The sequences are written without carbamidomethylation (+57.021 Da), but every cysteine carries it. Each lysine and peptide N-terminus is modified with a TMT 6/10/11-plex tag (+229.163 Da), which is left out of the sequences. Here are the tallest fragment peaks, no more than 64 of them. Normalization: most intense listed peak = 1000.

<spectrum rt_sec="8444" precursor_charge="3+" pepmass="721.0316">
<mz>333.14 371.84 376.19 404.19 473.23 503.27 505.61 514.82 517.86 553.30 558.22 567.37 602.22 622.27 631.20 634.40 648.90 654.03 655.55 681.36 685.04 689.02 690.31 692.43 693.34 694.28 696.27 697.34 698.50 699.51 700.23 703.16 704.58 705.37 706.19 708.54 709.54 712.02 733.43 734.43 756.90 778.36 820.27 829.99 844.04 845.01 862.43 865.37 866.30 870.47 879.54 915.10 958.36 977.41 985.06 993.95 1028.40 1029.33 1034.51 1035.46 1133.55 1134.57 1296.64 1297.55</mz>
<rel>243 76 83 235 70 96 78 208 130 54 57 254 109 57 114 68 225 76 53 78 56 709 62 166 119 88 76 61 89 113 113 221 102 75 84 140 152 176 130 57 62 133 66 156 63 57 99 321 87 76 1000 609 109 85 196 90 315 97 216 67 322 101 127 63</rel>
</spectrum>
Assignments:
y(3) +SAR: 333.14
y(4) +A: 404.19
y(5) +V: 503.27
y(6) +Q: 631.20
y(7) +M[+15.9949]: 778.36
y(8) +S: 865.37
y(9) +Y: 1028.40
y(9)++: 514.82
b(3) +LQY: 634.40
b(4) +V: 733.43
b(5) +E: 862.43
b(6) +D: 977.41
b(7) +G: 1034.51
b(7)++: 517.86
b(8) +V: 1133.55
b(8)++: 567.37
b(9) +Y: 1296.64
b(9)++: 648.90
b(10)++ +S: 692.43
b(12)++ +M[+15.9949]Q: 829.99
b(13)++ +V: 879.54
b(14)++ +A: 915.10
b(15)++ +S: 958.36
b(16)++ +A: 993.95
b(8)-H2O++: 558.22
b(11)-H2O++: 756.90
b(13)-H2O++: 870.47
b(16)-H2O++: 985.06
b(4) 13C: 734.43
y(8) 13C: 866.30
y(9) 13C: 1029.33
b(7) 13C: 1035.46
b(8) 13C: 1134.57
b(9) 13C: 1297.55
Call: LQYVEDGVYSM[+15.9949]QVASAR, probability 99%
Modified residues: oxidation on M11; Formula: C91[13C]4H150N23[15N]O31S; Calculated monoisotopic mass: 2160.0724 Da; Bond coverage: 14 of 16; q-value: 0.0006; Source protein: Cytoskeleton-associated protein 4 (Ckap4, Q8BMK4); Protein positions: 393-409; Organism: Mus musculus; Order not fixed by the main ion series: L1-Y3

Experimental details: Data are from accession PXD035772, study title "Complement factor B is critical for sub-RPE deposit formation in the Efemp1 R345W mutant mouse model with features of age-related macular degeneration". The origin of the sample is Mus musculus. enzyme=trypsin. The spectra come from Orbitrap Fusion Lumos, and fragmentation was by CID. Fragment masses are of low resolution, good to about 0.5 m/z.